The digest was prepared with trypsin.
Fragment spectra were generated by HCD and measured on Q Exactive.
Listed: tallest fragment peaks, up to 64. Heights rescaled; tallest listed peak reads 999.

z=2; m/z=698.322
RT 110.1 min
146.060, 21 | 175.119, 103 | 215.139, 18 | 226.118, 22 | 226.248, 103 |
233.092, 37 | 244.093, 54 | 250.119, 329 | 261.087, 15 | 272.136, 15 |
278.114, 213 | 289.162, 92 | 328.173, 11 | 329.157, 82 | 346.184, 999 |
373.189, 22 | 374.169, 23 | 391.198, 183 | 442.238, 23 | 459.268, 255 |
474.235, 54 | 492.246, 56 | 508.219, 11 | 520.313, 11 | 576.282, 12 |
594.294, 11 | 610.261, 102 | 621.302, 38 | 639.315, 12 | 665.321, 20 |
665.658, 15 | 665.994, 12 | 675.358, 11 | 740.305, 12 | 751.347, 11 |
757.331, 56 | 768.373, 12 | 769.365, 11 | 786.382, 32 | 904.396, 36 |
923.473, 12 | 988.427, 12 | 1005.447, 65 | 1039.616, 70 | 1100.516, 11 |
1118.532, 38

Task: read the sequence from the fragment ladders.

A neutral mass of 1394.629 Da follows from the precursor at m/z 698.322 with charge 2+.

y series read C-terminus first; origin at water plus a proton (19.018):
y1 175.119: +156.101 = R
y2 289.162: +114.043 = N
y3 346.184: +57.022 = G
y4 459.268: +113.084 = L/I
y5 610.261: +150.993 = C(+47.98)
y6 757.331: +147.070 = F
y7 904.396: +147.065 = F
y8 1005.447: +101.051 = T
y9 1118.532: +113.085 = L/I
What remains between the final y ion and the whole peptide (MH+)? 277.10 = a gap that could be N + Y

b ions in order from the N-terminus, measured from a proton (1.007):
b2 278.114: +277.107 = a gap that could be N + Y
b3 391.198: +113.084 = L/I
b4 492.246: +101.048 = T
b5 639.315: +147.069 = F
b6 786.382: +147.067 = F

From these steps alone: [gap 277.107]LTFFC(+47.98)LGNR. L is written for L/I.

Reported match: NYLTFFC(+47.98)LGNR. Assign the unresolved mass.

277.107 = NY (calculated 277.106)
Calculated mass 1394.629 Da; observed 1394.629 Da.

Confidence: 90%
Ions assigned: 175.119 y1; 215.139 int. LT; 250.119 a2; 261.087 b2-NH3; 272.136 y2-NH3; 278.114 b2; 289.162 y2; 328.173 y3-H2O; 329.157 y3-NH3; 346.184 y3; 373.189 b3-H2O; 374.169 b3-NH3; 391.198 b3; 442.238 y4-NH3; 459.268 y4; 474.235 b4-H2O; 492.246 b4; 610.261 y5; 621.302 b5-H2O; 639.315 b5; 740.305 y6-NH3; 757.331 y6; 768.373 b6-H2O; 786.382 b6; 904.396 y7; 988.427 y8-NH3; 1005.447 y8; 1100.516 y9-H2O; 1118.532 y9